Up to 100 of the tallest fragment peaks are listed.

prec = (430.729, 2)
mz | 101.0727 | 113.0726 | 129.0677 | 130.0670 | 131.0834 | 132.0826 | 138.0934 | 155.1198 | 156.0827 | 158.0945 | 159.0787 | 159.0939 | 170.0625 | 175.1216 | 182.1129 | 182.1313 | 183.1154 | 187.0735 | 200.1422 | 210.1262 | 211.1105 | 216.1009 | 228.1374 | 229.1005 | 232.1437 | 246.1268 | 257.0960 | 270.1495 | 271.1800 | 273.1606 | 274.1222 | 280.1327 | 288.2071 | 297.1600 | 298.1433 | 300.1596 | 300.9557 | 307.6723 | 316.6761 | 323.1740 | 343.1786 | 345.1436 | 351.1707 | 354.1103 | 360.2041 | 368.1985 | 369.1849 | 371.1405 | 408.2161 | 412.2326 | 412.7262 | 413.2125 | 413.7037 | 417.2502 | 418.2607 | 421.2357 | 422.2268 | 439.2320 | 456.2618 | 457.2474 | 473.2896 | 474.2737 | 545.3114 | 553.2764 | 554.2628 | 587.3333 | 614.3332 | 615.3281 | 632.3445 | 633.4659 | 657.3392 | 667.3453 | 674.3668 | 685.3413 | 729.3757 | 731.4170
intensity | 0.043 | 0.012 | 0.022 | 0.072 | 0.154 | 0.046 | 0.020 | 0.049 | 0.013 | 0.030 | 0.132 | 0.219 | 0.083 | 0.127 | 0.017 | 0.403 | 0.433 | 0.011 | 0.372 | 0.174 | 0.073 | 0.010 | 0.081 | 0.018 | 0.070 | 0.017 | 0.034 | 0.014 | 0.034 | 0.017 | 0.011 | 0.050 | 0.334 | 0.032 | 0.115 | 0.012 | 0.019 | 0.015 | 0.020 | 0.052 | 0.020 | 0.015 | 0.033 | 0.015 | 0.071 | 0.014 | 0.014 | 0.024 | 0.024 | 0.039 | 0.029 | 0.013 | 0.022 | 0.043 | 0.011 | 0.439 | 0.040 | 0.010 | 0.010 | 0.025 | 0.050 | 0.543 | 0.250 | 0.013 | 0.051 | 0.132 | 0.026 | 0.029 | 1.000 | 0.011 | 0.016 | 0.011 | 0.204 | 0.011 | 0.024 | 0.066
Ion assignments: 175.1216 is y_1 +R, 232.1437 is y_2 +G, 360.2041 is y_3 +Q, 473.2896 is y_4 +I, 587.3333 is y_5 +N, 674.3668 is y_6 +S, 274.1222 is b_2 +WS, 158.0945 is y_1-NH3, 343.1786 is y_3-NH3, 456.2618 is y_4-NH3, 657.3392 is y_6-NH3, 371.1405 is b_3-NH3, 246.1268 is a_2, 101.0727 is imm Q, 159.0939 is imm W
Putative peptide: WSNIQGR
Chance of being right: 90%
PTMs: none | Chemical formula: C37H57N13O11 | Bond coverage: 6 of 6 | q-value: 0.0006 | Neutral mass: 859.443 Da | Order taken from the database: none
Another precursor seems to contribute: QVSAGELR (2+, m/z 430.24): 228.1374 is b_2, 288.2071 is y_2, 417.2502 is y_3, 474.2737 is y_4, 545.3114 is y_5, 632.3445 is y_6, 731.4170 is y_7

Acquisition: Sample details: material: bacterial cells; medium: meat simulation medium; time: exponential growth phase. Peptides were generated by digestion with trypsin. Mass spectrometer: Q Exactive HF-X. Fragmentation method: HCD.